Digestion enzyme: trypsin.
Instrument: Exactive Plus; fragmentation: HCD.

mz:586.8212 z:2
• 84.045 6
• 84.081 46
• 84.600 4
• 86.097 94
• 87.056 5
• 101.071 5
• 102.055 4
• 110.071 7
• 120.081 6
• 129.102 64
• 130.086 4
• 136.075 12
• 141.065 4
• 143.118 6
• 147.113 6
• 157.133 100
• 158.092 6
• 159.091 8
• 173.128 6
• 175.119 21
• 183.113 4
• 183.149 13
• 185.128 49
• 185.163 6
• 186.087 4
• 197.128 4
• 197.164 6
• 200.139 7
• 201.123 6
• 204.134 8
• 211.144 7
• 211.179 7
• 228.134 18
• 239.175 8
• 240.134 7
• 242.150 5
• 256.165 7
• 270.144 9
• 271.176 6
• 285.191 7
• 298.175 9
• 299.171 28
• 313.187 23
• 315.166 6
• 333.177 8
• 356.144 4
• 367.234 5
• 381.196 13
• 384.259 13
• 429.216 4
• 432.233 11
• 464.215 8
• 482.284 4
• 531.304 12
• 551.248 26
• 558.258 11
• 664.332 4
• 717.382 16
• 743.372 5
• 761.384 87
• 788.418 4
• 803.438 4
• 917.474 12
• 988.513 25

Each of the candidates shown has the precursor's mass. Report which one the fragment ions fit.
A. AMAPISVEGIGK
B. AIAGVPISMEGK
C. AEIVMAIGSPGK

B

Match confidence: 0.99
Peak identities: 84.045 (immonium E-H2O) | 84.081 (immonium K-NH3) | 86.097 (immonium L/I) | 102.055 (immonium E) | 129.102 (y1-H2O) | 130.086 (y1-NH3) | 147.113 (y1) | 157.133 (a2) | 173.128 (internal IS-CO) | 183.113 (internal IS-H2O) | 183.149 (internal PI-CO) | 185.128 (b2) | 197.128 (internal VP) | 201.123 (internal IS) | 204.134 (y2) | 211.144 (internal PI) | 228.134 (internal AGV) | 242.150 (internal IAG) | 256.165 (b3) | 285.191 (a4) | 298.175 (internal PIS) | 313.187 (b4) | 315.166 (y3-H2O) | 333.177 (y3) | 367.234 (internal GVPI) | 381.196 (y7^2) | 429.216 (internal PISM) | 464.215 (y4) | 551.248 (y5) | 558.258 (internal PISME) | 664.332 (y6) | 743.372 (y7-H2O) | 761.384 (y7) | 917.474 (y9) | 988.513 (y10)